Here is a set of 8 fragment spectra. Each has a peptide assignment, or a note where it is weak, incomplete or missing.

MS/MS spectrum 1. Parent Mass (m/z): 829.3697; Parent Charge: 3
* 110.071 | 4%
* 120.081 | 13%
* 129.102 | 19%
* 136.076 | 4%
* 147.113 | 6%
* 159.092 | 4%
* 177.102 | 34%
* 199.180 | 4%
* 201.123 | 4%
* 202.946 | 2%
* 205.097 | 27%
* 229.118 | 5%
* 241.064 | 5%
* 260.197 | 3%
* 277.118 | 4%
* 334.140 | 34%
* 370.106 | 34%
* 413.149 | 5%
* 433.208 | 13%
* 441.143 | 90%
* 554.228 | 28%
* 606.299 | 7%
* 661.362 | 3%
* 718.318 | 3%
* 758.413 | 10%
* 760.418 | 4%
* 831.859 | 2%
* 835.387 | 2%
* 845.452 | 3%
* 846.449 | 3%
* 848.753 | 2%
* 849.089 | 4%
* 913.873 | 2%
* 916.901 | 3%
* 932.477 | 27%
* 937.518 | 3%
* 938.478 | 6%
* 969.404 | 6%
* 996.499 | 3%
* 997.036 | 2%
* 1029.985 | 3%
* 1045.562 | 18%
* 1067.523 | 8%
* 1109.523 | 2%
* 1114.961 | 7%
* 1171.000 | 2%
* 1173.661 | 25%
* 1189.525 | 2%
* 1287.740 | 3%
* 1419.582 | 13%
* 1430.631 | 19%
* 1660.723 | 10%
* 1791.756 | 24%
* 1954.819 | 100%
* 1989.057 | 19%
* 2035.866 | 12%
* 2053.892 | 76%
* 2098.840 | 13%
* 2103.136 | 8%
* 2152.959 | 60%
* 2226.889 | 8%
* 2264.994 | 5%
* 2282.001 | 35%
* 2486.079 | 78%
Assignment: GFEVVYMTEPIDEYC(+57.02)VQQLK with a calcium ion in place of two protons (+37.947 Da) (unlocalised) (fairly high, 90%)
Annotated peaks:
* 110.071 | 4% (?)
* 120.081 | 13% (imm. F)
* 129.102 | 19% (y1-H2O+)
* 136.076 | 4% (imm. Y)
* 147.113 | 6% (y1+)
* 159.092 | 4% (?)
* 177.102 | 34% (a2+)
* 199.180 | 4% (?)
* 201.123 | 4% (EV-CO internal)
* 202.946 | 2% (?)
* 205.097 | 27% (b2+)
* 229.118 | 5% (EV internal)
* 241.064 | 5% (?)
* 260.197 | 3% (y2+)
* 277.118 | 4% (FE internal)
* 334.140 | 34% (b3+)
* 370.106 | 34% (?)
* 413.149 | 5% (?)
* 433.208 | 13% (b4+)
* 441.143 | 90% (?)
* 554.228 | 28% (?)
* 606.299 | 7% (?)
* 661.362 | 3% (?)
* 718.318 | 3% (?)
* 758.413 | 10% (?)
* 760.418 | 4% (?)
* 831.859 | 2% (?)
* 835.387 | 2% (?)
* 845.452 | 3% (?)
* 846.449 | 3% (?)
* 848.753 | 2% (?)
* 849.089 | 4% (?)
* 913.873 | 2% (?)
* 916.901 | 3% (?)
* 932.477 | 27% (?)
* 937.518 | 3% (?)
* 938.478 | 6% (y7+)
* 969.404 | 6% (y15-NH3++)
* 996.499 | 3% (?)
* 997.036 | 2% (?)
* 1029.985 | 3% (?)
* 1045.562 | 18% (?)
* 1067.523 | 8% (y8+)
* 1109.523 | 2% (?)
* 1114.961 | 7% (?)
* 1171.000 | 2% (?)
* 1173.661 | 25% (?)
* 1189.525 | 2% (?)
* 1287.740 | 3% (?)
* 1419.582 | 13% (b12+)
* 1430.631 | 19% (y11+)
* 1660.723 | 10% (y13+)
* 1791.756 | 24% (y14+)
* 1954.819 | 100% (y15+)
* 1989.057 | 19% (?)
* 2035.866 | 12% (y16-H2O+)
* 2053.892 | 76% (y16+)
* 2098.840 | 13% (b17+)
* 2103.136 | 8% (?)
* 2152.959 | 60% (y17+)
* 2226.889 | 8% (b18+)
* 2264.994 | 5% (y18-NH3+)
* 2282.001 | 35% (y18+)
* 2486.079 | 78% (parent+)

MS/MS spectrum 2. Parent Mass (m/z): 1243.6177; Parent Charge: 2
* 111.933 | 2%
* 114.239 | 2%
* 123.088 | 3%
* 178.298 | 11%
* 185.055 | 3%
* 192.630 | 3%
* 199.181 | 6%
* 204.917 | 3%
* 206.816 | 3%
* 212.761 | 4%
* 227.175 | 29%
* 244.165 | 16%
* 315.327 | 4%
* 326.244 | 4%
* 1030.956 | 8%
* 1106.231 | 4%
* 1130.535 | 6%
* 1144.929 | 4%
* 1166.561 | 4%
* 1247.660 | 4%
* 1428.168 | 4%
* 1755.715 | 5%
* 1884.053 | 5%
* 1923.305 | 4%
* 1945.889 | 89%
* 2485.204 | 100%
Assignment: ILVVDPVTSEHELTC(+57.02)QAEGYPK picked at isotope +1 (fairly high, 90%)
Calculated monoisotopic mass: 2484.2206 Da
Backbone bonds with an ion: 6 of 21
Organism: Homo sapiens
Annotated peaks:
* 111.933 | 2% (?)
* 114.239 | 2% (?)
* 123.088 | 3% (?)
* 178.298 | 11% (?)
* 185.055 | 3% (?)
* 192.630 | 3% (?)
* 199.181 | 6% (a2+)
* 204.917 | 3% (?)
* 206.816 | 3% (?)
* 212.761 | 4% (?)
* 227.175 | 29% (b2+)
* 244.165 | 16% (y2+)
* 315.327 | 4% (?)
* 326.244 | 4% (b3+)
* 1030.956 | 8% (y18++)
* 1106.231 | 4% (?)
* 1130.535 | 6% (?)
* 1144.929 | 4% (?)
* 1166.561 | 4% (y10+)
* 1247.660 | 4% (?)
* 1428.168 | 4% (?)
* 1755.715 | 5% (?)
* 1884.053 | 5% (?)
* 1923.305 | 4% (?)
* 1945.889 | 89% (y17+)
* 2485.204 | 100% (?)

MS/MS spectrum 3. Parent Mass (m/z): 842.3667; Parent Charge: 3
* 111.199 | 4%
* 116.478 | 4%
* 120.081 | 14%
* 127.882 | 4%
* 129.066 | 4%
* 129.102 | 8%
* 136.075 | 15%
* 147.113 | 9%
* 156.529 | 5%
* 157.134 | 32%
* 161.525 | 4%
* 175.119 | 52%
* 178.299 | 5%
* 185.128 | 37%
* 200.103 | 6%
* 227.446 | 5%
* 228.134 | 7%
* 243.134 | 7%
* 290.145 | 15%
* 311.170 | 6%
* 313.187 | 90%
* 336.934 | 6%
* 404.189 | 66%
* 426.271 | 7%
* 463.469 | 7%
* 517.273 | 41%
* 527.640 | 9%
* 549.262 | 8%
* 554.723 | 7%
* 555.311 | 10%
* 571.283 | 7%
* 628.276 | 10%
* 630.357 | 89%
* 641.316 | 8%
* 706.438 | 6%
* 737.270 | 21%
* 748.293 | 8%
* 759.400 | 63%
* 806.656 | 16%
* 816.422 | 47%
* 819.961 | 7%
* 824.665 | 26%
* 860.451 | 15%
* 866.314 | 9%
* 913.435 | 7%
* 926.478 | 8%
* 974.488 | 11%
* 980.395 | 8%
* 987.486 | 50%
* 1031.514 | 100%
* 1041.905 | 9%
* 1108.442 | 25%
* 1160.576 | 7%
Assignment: IAQLEEELEEEQGNTELINDR + an iron(III) ion in place of three protons (+52.911 Da) (site open) (fairly high, 90%)
Organism: Homo sapiens
Annotated peaks:
* 111.199 | 4% (?)
* 116.478 | 4% (?)
* 120.081 | 14% (?)
* 127.882 | 4% (?)
* 129.066 | 4% (?)
* 129.102 | 8% (?)
* 136.075 | 15% (?)
* 147.113 | 9% (?)
* 156.529 | 5% (?)
* 157.134 | 32% (a2+)
* 161.525 | 4% (?)
* 175.119 | 52% (y1+)
* 178.299 | 5% (?)
* 185.128 | 37% (b2+)
* 200.103 | 6% (AQ internal)
* 227.446 | 5% (?)
* 228.134 | 7% (IN internal)
* 243.134 | 7% (LE internal)
* 290.145 | 15% (y2+)
* 311.170 | 6% (?)
* 313.187 | 90% (b3+)
* 336.934 | 6% (?)
* 404.189 | 66% (y3+)
* 426.271 | 7% (b4+)
* 463.469 | 7% (?)
* 517.273 | 41% (y4+)
* 527.640 | 9% (?)
* 549.262 | 8% (?)
* 554.723 | 7% (?)
* 555.311 | 10% (b5+)
* 571.283 | 7% (y10-H2O++)
* 628.276 | 10% (?)
* 630.357 | 89% (y5+)
* 641.316 | 8% (?)
* 706.438 | 6% (?)
* 737.270 | 21% (b6+)
* 748.293 | 8% (?)
* 759.400 | 63% (y6+)
* 806.656 | 16% (?)
* 816.422 | 47% (?)
* 819.961 | 7% (?)
* 824.665 | 26% (?)
* 860.451 | 15% (y7+)
* 866.314 | 9% (b7+)
* 913.435 | 7% (?)
* 926.478 | 8% (?)
* 974.488 | 11% (y8+)
* 980.395 | 8% (?)
* 987.486 | 50% (?)
* 1031.514 | 100% (y9+)
* 1041.905 | 9% (y17-NH3++)
* 1108.442 | 25% (b9+)
* 1160.576 | 7% (?)

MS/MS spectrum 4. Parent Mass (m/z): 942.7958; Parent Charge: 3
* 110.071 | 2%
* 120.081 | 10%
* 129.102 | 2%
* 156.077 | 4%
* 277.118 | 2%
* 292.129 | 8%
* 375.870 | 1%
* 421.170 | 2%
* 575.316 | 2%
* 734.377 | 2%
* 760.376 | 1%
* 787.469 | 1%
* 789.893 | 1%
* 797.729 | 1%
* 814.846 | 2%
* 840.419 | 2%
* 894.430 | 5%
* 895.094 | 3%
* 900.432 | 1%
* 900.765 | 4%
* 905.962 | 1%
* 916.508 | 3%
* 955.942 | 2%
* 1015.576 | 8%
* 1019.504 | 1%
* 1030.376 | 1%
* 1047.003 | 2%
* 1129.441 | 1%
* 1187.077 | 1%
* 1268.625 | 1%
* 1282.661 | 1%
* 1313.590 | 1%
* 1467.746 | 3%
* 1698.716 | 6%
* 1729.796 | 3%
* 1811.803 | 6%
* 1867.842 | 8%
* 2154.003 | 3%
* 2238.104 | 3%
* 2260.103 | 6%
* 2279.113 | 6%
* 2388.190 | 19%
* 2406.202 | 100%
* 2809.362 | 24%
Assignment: SGFEPASLKEEVGEEAIVELVENGKK with a calcium ion in place of two protons (+37.947 Da) (unlocalised) (low, 40%) / other (low, 60%)
Annotated peaks:
* 110.071 | 2% (?)
* 120.081 | 10% (imm. F)
* 129.102 | 2% (y1-H2O+)
* 156.077 | 4% (?)
* 277.118 | 2% (FE internal)
* 292.129 | 8% (b3+)
* 375.870 | 1% (?)
* 421.170 | 2% (b4+)
* 575.316 | 2% (y5+)
* 734.377 | 2% (?)
* 760.376 | 1% (?)
* 787.469 | 1% (y7+)
* 789.893 | 1% (?)
* 797.729 | 1% (?)
* 814.846 | 2% (?)
* 840.419 | 2% (?)
* 894.430 | 5% (?)
* 895.094 | 3% (?)
* 900.432 | 1% (?)
* 900.765 | 4% (?)
* 905.962 | 1% (?)
* 916.508 | 3% (y8+)
* 955.942 | 2% (b18++)
* 1015.576 | 8% (y9+)
* 1019.504 | 1% (y18++)
* 1030.376 | 1% (?)
* 1047.003 | 2% (?)
* 1129.441 | 1% (?)
* 1187.077 | 1% (?)
* 1268.625 | 1% (?)
* 1282.661 | 1% (?)
* 1313.590 | 1% (?)
* 1467.746 | 3% (?)
* 1698.716 | 6% (b16+)
* 1729.796 | 3% (?)
* 1811.803 | 6% (b17+)
* 1867.842 | 8% (?)
* 2154.003 | 3% (?)
* 2238.104 | 3% (y20+)
* 2260.103 | 6% (?)
* 2279.113 | 6% (?)
* 2388.190 | 19% (y22-H2O+)
* 2406.202 | 100% (y22+)
* 2809.362 | 24% (?)

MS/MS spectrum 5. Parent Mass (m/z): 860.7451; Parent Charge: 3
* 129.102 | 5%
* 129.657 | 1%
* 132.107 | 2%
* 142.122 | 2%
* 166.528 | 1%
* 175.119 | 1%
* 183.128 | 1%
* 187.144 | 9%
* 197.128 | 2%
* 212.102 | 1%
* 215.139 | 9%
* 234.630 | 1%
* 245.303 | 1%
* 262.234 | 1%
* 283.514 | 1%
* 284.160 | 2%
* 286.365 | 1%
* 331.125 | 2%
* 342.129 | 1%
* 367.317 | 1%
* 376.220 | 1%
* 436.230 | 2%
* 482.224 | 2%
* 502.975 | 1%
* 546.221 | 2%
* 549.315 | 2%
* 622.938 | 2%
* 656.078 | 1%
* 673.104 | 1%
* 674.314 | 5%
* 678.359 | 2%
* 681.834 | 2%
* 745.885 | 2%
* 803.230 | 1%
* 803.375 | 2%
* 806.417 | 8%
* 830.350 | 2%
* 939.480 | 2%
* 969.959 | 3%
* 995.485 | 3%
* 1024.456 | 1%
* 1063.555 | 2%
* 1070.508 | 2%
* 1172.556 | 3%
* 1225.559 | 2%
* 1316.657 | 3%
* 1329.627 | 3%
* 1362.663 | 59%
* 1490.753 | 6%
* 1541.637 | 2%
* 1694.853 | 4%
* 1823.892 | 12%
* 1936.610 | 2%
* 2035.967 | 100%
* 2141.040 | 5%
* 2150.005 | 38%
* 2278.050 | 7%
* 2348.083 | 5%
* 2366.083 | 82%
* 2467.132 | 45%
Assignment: ITSENPDEGFKPS(+27.99)SGTVQELNFR (low, 45%) / ITSENPDEGFKPSS(+27.99)GTVQELNFR (low, 45%) / other (very low, 10%)
The site of the modification is ambiguous.
Annotated peaks, taking the likeliest candidate:
* 129.102 | 5% (?)
* 129.657 | 1% (?)
* 132.107 | 2% (?)
* 142.122 | 2% (?)
* 166.528 | 1% (?)
* 175.119 | 1% (y1+)
* 183.128 | 1% (?)
* 187.144 | 9% (a2+)
* 197.128 | 2% (b2-H2O+)
* 212.102 | 1% (NP internal)
* 215.139 | 9% (b2+)
* 234.630 | 1% (?)
* 245.303 | 1% (?)
* 262.234 | 1% (?)
* 283.514 | 1% (?)
* 284.160 | 2% (b3-H2O+)
* 286.365 | 1% (?)
* 331.125 | 2% (SEN internal)
* 342.129 | 1% (PDE internal)
* 367.317 | 1% (?)
* 376.220 | 1% (?)
* 436.230 | 2% (y3+)
* 482.224 | 2% (?)
* 502.975 | 1% (?)
* 546.221 | 2% (PDEGF internal)
* 549.315 | 2% (y4+)
* 622.938 | 2% (?)
* 656.078 | 1% (?)
* 673.104 | 1% (?)
* 674.314 | 5% (PDEGFK internal)
* 678.359 | 2% (y5+)
* 681.834 | 2% (y12++)
* 745.885 | 2% (y13++)
* 803.230 | 1% (?)
* 803.375 | 2% (?)
* 806.417 | 8% (y6+)
* 830.350 | 2% (?)
* 939.480 | 2% (?)
* 969.959 | 3% (y17++)
* 995.485 | 3% (?)
* 1024.456 | 1% (?)
* 1063.555 | 2% (y9+)
* 1070.508 | 2% (?)
* 1172.556 | 3% (?)
* 1225.559 | 2% (y22-NH3++)
* 1316.657 | 3% (?)
* 1329.627 | 3% (?)
* 1362.663 | 59% (y12+)
* 1490.753 | 6% (y13+)
* 1541.637 | 2% (?)
* 1694.853 | 4% (y15+)
* 1823.892 | 12% (y16+)
* 1936.610 | 2% (?)
* 2035.967 | 100% (y18+)
* 2141.040 | 5% (?)
* 2150.005 | 38% (y19+)
* 2278.050 | 7% (?)
* 2348.083 | 5% (y21-H2O+)
* 2366.083 | 82% (y21+)
* 2467.132 | 45% (y22+)

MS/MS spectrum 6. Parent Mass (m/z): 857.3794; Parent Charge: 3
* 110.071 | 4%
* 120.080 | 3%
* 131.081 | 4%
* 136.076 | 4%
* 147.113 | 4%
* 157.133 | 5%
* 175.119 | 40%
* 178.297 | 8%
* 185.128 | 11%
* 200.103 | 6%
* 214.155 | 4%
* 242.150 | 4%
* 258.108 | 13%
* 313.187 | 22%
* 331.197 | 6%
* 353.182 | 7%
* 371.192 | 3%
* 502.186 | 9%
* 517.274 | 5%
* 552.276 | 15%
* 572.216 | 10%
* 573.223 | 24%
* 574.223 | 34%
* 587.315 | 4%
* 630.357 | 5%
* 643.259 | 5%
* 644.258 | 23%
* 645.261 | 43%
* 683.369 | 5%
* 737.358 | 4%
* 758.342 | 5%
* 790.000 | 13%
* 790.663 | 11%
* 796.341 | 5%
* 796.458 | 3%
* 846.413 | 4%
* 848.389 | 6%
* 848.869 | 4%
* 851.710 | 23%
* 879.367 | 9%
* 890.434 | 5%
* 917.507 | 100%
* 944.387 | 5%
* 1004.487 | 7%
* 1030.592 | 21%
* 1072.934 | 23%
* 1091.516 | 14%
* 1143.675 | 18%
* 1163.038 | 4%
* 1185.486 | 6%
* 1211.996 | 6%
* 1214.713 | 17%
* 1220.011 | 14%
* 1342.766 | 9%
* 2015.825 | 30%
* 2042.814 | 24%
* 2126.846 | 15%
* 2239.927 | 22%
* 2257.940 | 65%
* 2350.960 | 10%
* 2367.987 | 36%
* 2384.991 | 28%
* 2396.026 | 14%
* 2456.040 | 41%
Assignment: IAQLEEELEEEQSNMELLNDR with a calcium ion in place of two protons (+37.947 Da) (unlocalised) (fairly high, 90%)
Organism: Homo sapiens
Annotated peaks:
* 110.071 | 4% (?)
* 120.080 | 3% (?)
* 131.081 | 4% (?)
* 136.076 | 4% (?)
* 147.113 | 4% (?)
* 157.133 | 5% (a2+)
* 175.119 | 40% (y1+)
* 178.297 | 8% (?)
* 185.128 | 11% (b2+)
* 200.103 | 6% (?)
* 214.155 | 4% (?)
* 242.150 | 4% (?)
* 258.108 | 13% (?)
* 313.187 | 22% (b3+)
* 331.197 | 6% (?)
* 353.182 | 7% (QLE-H2O internal)
* 371.192 | 3% (QLE internal)
* 502.186 | 9% (?)
* 517.274 | 5% (y4+)
* 552.276 | 15% (?)
* 572.216 | 10% (?)
* 573.223 | 24% (?)
* 574.223 | 34% (?)
* 587.315 | 4% (?)
* 630.357 | 5% (y5+)
* 643.259 | 5% (?)
* 644.258 | 23% (?)
* 645.261 | 43% (?)
* 683.369 | 5% (?)
* 737.358 | 4% (?)
* 758.342 | 5% (?)
* 790.000 | 13% (?)
* 790.663 | 11% (?)
* 796.341 | 5% (?)
* 796.458 | 3% (?)
* 846.413 | 4% (?)
* 848.389 | 6% (?)
* 848.869 | 4% (?)
* 851.710 | 23% (parent-NH3+++)
* 879.367 | 9% (y14++)
* 890.434 | 5% (y7+)
* 917.507 | 100% (?)
* 944.387 | 5% (?)
* 1004.487 | 7% (y8+)
* 1030.592 | 21% (?)
* 1072.934 | 23% (y17++)
* 1091.516 | 14% (y9+)
* 1143.675 | 18% (?)
* 1163.038 | 4% (?)
* 1185.486 | 6% (?)
* 1211.996 | 6% (?)
* 1214.713 | 17% (?)
* 1220.011 | 14% (y20-H2O++)
* 1342.766 | 9% (?)
* 2015.825 | 30% (y16+)
* 2042.814 | 24% (?)
* 2126.846 | 15% (y17-H2O+)
* 2239.927 | 22% (y18-H2O+)
* 2257.940 | 65% (y18+)
* 2350.960 | 10% (?)
* 2367.987 | 36% (y19-H2O+)
* 2384.991 | 28% (?)
* 2396.026 | 14% (b20+)
* 2456.040 | 41% (?)

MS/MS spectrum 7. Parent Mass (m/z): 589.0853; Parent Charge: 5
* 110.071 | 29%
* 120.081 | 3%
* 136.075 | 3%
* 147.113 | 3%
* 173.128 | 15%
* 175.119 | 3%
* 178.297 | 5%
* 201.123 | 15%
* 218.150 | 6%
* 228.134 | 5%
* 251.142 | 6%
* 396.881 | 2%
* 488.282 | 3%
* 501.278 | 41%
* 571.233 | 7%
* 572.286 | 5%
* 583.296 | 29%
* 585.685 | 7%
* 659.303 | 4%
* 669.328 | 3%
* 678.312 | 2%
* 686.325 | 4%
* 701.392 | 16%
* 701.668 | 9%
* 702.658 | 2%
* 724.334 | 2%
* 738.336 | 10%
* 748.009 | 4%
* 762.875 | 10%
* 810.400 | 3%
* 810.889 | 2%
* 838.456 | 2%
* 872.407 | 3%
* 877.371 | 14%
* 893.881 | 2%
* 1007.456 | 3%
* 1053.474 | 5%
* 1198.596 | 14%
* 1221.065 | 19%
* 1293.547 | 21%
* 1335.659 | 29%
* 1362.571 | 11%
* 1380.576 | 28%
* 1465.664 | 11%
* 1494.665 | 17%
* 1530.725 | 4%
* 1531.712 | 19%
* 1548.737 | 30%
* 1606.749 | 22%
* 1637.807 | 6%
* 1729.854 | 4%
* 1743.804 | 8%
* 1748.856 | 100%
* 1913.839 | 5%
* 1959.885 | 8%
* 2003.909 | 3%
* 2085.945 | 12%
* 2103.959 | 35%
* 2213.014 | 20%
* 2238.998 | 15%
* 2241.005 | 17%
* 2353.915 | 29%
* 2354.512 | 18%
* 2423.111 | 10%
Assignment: SLVQANPEVAMDSIIHMTQHISPTQR with a calcium ion in place of two protons (+37.947 Da) (unlocalised) (low, 40%) / other (low, 60%)
Annotated peaks:
* 110.071 | 29% (imm. H)
* 120.081 | 3% (?)
* 136.075 | 3% (?)
* 147.113 | 3% (?)
* 173.128 | 15% (a2+)
* 175.119 | 3% (y1+)
* 178.297 | 5% (?)
* 201.123 | 15% (b2+)
* 218.150 | 6% (?)
* 228.134 | 5% (VQ internal)
* 251.142 | 6% (y4++)
* 396.881 | 2% (?)
* 488.282 | 3% (?)
* 501.278 | 41% (y4+)
* 571.233 | 7% (?)
* 572.286 | 5% (?)
* 583.296 | 29% (?)
* 585.685 | 7% (parent-NH3^5)
* 659.303 | 4% (?)
* 669.328 | 3% (?)
* 678.312 | 2% (?)
* 686.325 | 4% (?)
* 701.392 | 16% (y6+)
* 701.668 | 9% (?)
* 702.658 | 2% (?)
* 724.334 | 2% (?)
* 738.336 | 10% (?)
* 748.009 | 4% (?)
* 762.875 | 10% (?)
* 810.400 | 3% (?)
* 810.889 | 2% (?)
* 838.456 | 2% (y7+)
* 872.407 | 3% (b16++)
* 877.371 | 14% (b8+)
* 893.881 | 2% (?)
* 1007.456 | 3% (?)
* 1053.474 | 5% (?)
* 1198.596 | 14% (y10+)
* 1221.065 | 19% (b22++)
* 1293.547 | 21% (b12+)
* 1335.659 | 29% (y11+)
* 1362.571 | 11% (b13-H2O+)
* 1380.576 | 28% (b13+)
* 1465.664 | 11% (?)
* 1494.665 | 17% (?)
* 1530.725 | 4% (?)
* 1531.712 | 19% (?)
* 1548.737 | 30% (?)
* 1606.749 | 22% (b15+)
* 1637.807 | 6% (?)
* 1729.854 | 4% (?)
* 1743.804 | 8% (b16+)
* 1748.856 | 100% (?)
* 1913.839 | 5% (?)
* 1959.885 | 8% (?)
* 2003.909 | 3% (?)
* 2085.945 | 12% (b19-H2O+)
* 2103.959 | 35% (b19+)
* 2213.014 | 20% (a20+)
* 2238.998 | 15% (?)
* 2241.005 | 17% (b20+)
* 2353.915 | 29% (?)
* 2354.512 | 18% (?)
* 2423.111 | 10% (b22-H2O+)

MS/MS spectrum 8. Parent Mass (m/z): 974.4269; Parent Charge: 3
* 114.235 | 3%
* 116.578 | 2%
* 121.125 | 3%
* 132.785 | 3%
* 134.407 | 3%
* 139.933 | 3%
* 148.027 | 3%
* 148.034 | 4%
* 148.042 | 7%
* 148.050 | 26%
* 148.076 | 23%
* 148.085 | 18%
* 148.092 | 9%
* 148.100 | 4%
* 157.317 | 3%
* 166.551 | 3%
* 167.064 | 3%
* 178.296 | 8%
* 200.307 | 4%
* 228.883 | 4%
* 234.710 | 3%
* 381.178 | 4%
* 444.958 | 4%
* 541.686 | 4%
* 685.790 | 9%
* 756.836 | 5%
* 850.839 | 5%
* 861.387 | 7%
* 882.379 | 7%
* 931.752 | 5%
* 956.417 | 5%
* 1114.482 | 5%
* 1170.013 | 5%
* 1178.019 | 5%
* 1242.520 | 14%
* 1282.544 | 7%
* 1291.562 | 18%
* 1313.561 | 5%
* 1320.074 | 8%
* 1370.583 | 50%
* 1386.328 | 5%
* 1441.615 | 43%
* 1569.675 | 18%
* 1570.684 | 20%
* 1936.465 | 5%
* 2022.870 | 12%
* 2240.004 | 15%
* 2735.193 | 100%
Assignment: no reliable match

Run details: The sample was taken from Homo sapiens. The proteins underwent trypsin digestion. Acquisition instrument: Orbitrap Fusion Lumos. Peaks come from MaxQuant's processed lists, in which most multiply charged fragments are given as 1+.